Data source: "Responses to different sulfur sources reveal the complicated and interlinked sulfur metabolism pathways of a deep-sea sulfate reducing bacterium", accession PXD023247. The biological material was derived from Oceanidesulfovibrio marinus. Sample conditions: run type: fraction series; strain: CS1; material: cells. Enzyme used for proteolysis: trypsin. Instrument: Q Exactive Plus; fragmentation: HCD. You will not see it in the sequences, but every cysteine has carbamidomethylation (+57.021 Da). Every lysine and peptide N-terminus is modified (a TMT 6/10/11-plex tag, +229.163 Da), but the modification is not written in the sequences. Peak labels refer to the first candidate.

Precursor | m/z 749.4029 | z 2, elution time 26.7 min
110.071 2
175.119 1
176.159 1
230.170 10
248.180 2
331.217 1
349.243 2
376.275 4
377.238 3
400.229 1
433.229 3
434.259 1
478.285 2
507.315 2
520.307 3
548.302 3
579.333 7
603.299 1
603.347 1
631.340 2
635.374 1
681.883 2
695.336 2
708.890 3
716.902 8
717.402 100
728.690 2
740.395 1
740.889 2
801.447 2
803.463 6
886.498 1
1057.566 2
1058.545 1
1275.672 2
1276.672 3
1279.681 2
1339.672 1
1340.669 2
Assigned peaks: [(376.275, "y1 +K"), (507.315, "y2 +M"), (635.374, "y3 +Q"), (803.463, "y5 +PA"), (377.238, "b1 +F"), (434.259, "b2 +G"), (548.302, "b3 +N"), (695.336, "b4 +M(+15.99)"), (886.498, "y6-CH4SO"), (1057.566, "y8-CH4SO"), (631.340, "b4-CH4SO"), (349.243, "a1"), (520.307, "a3"), (717.402, "precursor-CH4SO 2+"), (740.395, "precursor-H2O 2+"), (740.889, "precursor-NH3 2+"), (230.170, "whole tag")]
Putative IDs:
1) FGNM(+15.99)PAQMK (prob. 0.99)
Molecular formula: C60[13C]8H110N14[15N]2O17S2; Matched intensity: 74%; Backbone bonds with an ion: 7 of 8; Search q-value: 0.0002; Neutral mass: 1496.791 Da; Order not fixed by the main ion series: P5-A6